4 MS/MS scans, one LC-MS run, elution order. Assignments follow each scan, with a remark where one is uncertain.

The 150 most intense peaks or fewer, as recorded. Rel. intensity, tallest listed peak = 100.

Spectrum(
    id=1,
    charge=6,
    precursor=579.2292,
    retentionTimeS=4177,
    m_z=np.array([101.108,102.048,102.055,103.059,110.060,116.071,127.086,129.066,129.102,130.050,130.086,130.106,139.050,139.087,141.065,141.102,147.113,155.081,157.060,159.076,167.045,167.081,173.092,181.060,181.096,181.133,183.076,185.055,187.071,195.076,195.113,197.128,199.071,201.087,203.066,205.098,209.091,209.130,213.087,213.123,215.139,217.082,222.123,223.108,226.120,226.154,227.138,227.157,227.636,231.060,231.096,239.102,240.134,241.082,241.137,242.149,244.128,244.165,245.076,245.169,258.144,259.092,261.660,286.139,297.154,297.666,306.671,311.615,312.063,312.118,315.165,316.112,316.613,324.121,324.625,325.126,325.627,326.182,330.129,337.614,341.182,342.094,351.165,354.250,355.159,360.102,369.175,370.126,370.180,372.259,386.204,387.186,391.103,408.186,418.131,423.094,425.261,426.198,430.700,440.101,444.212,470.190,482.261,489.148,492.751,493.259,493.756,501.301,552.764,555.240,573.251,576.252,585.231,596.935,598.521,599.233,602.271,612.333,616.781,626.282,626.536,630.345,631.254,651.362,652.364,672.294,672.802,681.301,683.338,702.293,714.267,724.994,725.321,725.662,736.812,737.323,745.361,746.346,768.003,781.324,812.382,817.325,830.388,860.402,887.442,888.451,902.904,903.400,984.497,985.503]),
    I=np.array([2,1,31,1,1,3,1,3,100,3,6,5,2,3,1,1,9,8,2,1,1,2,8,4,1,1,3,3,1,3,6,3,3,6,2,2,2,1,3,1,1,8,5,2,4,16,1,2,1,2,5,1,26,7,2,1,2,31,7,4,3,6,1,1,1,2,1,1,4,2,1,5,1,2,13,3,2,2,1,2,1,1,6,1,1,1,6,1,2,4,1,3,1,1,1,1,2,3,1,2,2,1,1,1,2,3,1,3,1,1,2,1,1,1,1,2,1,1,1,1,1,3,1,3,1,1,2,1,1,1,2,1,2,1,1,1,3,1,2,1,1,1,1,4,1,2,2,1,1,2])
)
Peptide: unknown

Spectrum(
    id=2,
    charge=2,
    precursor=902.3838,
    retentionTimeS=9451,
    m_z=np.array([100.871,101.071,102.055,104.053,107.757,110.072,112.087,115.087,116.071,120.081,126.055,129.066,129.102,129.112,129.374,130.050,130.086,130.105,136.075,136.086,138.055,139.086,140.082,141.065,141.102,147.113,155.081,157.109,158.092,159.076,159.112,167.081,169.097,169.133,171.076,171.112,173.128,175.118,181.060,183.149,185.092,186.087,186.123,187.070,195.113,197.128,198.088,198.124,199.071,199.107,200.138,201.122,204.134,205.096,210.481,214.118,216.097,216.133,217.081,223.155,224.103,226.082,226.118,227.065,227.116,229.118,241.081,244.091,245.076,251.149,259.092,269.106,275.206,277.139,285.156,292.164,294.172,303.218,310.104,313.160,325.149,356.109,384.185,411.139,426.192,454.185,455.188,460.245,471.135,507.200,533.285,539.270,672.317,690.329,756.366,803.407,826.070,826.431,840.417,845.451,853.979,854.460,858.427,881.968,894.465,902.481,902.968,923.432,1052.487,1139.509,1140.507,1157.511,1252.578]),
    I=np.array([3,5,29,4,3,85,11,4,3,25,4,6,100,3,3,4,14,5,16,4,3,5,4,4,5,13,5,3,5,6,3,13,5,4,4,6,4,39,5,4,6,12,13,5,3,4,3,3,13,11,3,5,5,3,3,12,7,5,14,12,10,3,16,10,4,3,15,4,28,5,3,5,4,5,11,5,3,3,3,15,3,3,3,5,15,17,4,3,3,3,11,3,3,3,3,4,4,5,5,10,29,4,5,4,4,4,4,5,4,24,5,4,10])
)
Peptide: no confident match

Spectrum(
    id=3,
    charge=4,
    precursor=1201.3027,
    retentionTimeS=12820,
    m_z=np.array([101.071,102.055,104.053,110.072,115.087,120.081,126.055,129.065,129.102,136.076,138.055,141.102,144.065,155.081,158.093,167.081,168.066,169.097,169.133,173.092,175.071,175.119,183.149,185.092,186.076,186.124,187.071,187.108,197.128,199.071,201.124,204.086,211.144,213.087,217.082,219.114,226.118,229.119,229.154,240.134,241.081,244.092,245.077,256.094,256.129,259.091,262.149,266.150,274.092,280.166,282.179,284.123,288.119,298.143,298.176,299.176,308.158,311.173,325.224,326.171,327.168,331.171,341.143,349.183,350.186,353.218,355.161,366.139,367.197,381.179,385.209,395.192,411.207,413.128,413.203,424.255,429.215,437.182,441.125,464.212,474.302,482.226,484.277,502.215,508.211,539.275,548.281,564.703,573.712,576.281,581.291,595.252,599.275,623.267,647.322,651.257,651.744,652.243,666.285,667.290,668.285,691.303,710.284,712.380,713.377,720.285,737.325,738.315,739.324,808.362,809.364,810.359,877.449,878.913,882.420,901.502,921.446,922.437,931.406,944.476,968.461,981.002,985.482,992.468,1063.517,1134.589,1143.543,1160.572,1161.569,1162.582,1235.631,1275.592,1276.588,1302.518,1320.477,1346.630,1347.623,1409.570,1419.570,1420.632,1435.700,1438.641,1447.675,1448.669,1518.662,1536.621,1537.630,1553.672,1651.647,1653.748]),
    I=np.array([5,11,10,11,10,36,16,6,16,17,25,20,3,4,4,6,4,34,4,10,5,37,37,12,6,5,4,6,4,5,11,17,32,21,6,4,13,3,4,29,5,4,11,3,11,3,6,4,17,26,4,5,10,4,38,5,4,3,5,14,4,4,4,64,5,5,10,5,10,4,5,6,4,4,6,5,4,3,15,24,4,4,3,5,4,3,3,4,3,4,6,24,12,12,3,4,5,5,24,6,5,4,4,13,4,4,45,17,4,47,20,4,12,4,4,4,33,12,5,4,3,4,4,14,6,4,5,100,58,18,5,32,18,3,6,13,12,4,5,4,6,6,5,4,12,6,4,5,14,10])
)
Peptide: unidentified

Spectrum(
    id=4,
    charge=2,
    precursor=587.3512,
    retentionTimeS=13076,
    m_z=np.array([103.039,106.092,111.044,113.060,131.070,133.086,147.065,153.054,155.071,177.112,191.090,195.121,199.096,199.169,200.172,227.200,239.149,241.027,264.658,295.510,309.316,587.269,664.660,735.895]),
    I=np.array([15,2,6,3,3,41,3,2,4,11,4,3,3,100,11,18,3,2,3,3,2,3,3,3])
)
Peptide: none found

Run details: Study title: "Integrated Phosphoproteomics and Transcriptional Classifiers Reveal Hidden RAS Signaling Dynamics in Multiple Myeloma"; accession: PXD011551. Species of origin: Homo sapiens. The proteins underwent trypsin digestion. Mass spectrometer Q Exactive Plus, fragmentation HCD.